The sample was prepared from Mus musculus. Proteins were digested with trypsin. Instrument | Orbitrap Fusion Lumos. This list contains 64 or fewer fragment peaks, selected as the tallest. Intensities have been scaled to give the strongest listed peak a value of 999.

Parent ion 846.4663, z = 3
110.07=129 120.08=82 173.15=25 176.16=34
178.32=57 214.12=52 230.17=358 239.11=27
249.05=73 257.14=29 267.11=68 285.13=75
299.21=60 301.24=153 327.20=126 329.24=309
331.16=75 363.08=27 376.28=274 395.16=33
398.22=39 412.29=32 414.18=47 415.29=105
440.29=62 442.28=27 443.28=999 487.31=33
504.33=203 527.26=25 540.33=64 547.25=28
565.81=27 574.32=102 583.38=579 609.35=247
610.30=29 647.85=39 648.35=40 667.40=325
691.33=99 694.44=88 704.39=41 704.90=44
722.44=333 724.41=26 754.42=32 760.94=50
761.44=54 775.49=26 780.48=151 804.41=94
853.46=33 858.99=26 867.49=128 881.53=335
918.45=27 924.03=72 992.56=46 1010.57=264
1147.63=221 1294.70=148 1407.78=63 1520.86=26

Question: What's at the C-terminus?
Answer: Lysine, symbol K.

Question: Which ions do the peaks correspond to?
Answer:
443.28 → b2
230.17 → cleaved tag
881.53 → y5
667.40 → y3
329.24 → b1
376.28 → y1
1010.57 → y6
1147.63 → y7
504.33 → y2
301.24 → a1
780.48 → y4
1294.70 → y8
110.07 → immonium H
867.49 → y13 2+
327.20 → internal IGGV
415.29 → a2
574.32 → y7 2+
691.33 → b4
804.41 → b5
120.08 → immonium F
285.13 → internal FH
249.05 → internal PC(triox)
924.03 → y14 2+
267.11 → internal HE
540.33 → b3
1407.78 → y9
761.44 → y10 2+ M+1
214.12 → internal GGV
760.94 → y10 2+
414.18 → internal FHE
992.56 → y6-H2O
704.90 → y9 2+ M+1
704.39 → y9 2+
648.35 → y8 2+ M+1
647.85 → y8 2+
398.22 → internal LFH
487.31 → y2-NH3
257.14 → internal FH-CO
239.11 → internal HE-CO
918.45 → b7
1520.86 → y10
858.99 → y13-NH3 2+
527.26 → internal LFHE

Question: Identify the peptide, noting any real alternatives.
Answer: (tmt)-VNPC(triox)IGGVILFHETLYQK(tmt) (prob. 0.90)

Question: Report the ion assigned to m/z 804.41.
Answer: The signal at m/z 804.41 corresponds to b5, namely the first 5 residues (VNPCI), charge 1+.

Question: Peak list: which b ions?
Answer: b1, b2, b3, b4, b5 and b7.